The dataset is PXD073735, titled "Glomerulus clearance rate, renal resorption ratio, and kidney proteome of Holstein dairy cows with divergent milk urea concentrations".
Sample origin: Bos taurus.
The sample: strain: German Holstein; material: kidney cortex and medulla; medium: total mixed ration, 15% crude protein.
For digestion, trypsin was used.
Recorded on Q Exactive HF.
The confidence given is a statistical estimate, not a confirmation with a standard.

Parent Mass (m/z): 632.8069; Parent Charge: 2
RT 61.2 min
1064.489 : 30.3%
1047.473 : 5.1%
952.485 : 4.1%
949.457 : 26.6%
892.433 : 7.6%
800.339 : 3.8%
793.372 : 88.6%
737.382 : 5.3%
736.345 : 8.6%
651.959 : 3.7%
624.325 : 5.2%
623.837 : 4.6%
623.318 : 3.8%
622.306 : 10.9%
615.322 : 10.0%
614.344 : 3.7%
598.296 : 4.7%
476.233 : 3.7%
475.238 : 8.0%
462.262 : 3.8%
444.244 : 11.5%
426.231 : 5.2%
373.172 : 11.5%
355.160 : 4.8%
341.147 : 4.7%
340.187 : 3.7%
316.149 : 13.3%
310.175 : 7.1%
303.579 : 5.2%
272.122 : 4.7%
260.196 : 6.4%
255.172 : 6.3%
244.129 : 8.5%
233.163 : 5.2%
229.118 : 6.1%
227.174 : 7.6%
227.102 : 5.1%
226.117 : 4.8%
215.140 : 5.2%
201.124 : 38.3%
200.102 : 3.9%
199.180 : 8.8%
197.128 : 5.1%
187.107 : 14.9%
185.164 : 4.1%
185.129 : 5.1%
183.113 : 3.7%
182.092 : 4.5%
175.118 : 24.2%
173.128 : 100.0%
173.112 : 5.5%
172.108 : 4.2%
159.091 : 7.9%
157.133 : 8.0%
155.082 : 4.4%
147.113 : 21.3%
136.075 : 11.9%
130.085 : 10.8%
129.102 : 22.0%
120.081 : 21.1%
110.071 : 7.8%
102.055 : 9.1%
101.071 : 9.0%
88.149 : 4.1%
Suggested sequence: SLDGVGNFNWR
ID confidence: 99%
Not ruled out: n/a
Modified residues: none
Elemental formula: C56H81N17O17
Theoretical neutral mass: 1263.5996 Da
Precursor error: -0.3 ppm
Matched intensity: 58%
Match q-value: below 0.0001
Stretches of unproven order: S1-L2, N9-W10
Labelled peaks:
175.12 → y1+
475.24 → y3+
622.31 → y4+
736.35 → y5+
793.37 → y6+
892.43 → y7+
949.46 → y8+
1064.49 → y9+
201.12 → b2+
316.15 → b3+
373.17 → b4+
1047.47 → y9-NH3+
183.11 → b2-H2O+
355.16 → b4-H2O+
173.13 → a2+
229.12 → internal LD
272.12 → internal DGV
120.08 → imm F
159.09 → imm W